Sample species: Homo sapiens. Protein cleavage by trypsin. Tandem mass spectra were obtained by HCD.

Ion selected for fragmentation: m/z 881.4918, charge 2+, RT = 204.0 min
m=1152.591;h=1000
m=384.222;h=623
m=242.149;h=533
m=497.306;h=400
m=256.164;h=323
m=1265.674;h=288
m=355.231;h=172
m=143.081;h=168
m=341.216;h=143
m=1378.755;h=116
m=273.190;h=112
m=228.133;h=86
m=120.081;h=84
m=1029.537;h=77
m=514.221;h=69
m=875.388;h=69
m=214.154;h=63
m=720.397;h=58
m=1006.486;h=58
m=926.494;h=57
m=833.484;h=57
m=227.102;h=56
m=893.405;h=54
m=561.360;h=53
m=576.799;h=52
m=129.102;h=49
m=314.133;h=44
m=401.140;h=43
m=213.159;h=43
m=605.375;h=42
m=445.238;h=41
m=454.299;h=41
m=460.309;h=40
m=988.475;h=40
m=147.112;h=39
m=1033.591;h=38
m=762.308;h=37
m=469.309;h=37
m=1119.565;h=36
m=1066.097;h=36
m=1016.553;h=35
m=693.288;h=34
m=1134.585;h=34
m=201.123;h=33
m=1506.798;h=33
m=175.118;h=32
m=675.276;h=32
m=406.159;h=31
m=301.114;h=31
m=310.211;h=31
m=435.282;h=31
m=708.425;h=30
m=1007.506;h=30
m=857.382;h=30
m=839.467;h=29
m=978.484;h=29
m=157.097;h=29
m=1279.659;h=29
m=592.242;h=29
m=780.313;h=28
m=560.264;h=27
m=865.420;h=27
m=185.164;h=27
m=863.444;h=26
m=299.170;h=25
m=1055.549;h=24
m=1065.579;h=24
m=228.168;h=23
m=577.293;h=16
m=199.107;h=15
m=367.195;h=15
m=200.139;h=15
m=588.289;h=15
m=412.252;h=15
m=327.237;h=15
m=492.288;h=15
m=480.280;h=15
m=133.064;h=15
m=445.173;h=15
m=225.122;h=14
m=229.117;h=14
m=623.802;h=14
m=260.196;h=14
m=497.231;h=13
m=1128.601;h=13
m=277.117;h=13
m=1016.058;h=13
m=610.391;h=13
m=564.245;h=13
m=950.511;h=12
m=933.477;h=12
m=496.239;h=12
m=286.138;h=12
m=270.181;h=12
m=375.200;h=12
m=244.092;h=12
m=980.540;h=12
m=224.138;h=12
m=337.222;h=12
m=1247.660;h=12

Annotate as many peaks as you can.
147.112 → y1+
260.196 → y2+
460.309 → y4+
561.360 → y5+
708.425 → y6+
839.467 → y7+
926.494 → y8+
1055.549 → y9+
1152.591 → y10+
576.799 → y10++
1265.674 → y11+
1378.755 → y12+
143.081 → b1+
256.164 → b2+
384.222 → b3+
497.306 → b4+
610.391 → b5+
129.102 → y1-H2O+
1134.585 → y10-H2O+
1247.660 → y11-H2O+
367.195 → b3-NH3+
480.280 → b4-NH3+
228.168 → a2+
469.309 → a4+
199.107 → internal PE-CO
201.123 → internal SL
214.154 → internal LQ-CO
227.102 → internal PE
242.149 → internal LQ
314.133 → internal PES
355.231 → internal LQI
445.173 → internal PESM
592.242 → internal PESMF
693.288 → internal PESMFT
120.081 → imm F

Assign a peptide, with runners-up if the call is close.
[+43.0058]-VLQIIPESMFTSLLK
Assignment confidence: 0.99
Close rivals: none